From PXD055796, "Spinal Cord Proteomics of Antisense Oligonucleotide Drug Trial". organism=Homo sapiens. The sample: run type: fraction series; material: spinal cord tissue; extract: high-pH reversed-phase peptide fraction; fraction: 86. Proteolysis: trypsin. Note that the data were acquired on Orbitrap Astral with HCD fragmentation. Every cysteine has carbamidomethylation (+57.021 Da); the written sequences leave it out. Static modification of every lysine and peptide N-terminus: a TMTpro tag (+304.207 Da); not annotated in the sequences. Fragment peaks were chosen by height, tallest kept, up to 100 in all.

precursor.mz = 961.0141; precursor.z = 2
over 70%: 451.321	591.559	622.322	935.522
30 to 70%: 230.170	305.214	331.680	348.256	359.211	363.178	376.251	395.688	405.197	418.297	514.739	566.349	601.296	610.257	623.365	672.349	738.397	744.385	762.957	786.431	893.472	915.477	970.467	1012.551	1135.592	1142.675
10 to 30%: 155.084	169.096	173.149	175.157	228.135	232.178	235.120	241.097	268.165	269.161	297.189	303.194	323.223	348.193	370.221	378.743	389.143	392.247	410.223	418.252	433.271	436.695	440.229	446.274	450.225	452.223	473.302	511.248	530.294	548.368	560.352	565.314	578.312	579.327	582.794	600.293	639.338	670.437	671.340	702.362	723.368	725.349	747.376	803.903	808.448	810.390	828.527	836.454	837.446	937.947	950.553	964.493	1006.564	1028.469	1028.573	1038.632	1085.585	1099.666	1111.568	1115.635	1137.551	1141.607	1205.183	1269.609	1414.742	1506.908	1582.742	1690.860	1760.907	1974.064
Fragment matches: [(451.321, "y1"), (566.349, "y2"), (623.365, "y3"), (786.431, "y4"), (915.477, "y5"), (1028.573, "y6"), (1085.585, "y7"), (1414.742, "y10"), (376.251, "b1"), (622.322, "b3"), (723.368, "b4"), (836.454, "b5"), (893.472, "b6"), (1006.564, "b7"), (1135.592, "b8"), (348.256, "a1"), (305.214, "intact tag")]
Candidates: {"AMDTLGIEYGDK": "high"}
PTMs: only the fixed ones
Formula: C72[13C]14H139N15[15N]4O27S
Calculated monoisotopic mass: 1920.0160 Da
Share of listed intensity explained: 25%
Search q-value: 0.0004
Protein match: Guanine nucleotide-binding protein G(o) subunit alpha (GNAO1, P09471)
Species: Homo sapiens
Residues the ladder does not order: none